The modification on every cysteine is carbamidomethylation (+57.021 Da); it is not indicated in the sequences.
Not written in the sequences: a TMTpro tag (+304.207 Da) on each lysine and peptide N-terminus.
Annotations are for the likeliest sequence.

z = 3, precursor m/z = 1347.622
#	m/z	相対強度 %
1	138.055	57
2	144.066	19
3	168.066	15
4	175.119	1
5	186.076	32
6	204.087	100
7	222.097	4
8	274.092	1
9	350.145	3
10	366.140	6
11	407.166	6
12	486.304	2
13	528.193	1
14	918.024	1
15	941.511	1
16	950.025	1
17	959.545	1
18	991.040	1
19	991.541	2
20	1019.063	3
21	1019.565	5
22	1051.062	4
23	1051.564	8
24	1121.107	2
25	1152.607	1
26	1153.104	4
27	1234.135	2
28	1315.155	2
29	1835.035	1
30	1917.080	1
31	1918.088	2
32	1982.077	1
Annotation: nothing assigned
Peptide candidates: unknown
Observed mass: 4039.844 Da

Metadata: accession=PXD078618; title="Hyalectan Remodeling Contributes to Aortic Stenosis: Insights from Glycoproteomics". This sample is of Homo sapiens origin. Sample details: material: aortic valve leaflet; extract: guanidine HCl extract, glycopeptide enriched (HILIC-Z); multiplexed groups: control valve, noncalcified and calcified regions of diseased valve, pooled reference. The proteins underwent trypsin digestion. The spectra come from Orbitrap Ascend, and fragmentation was by HCD.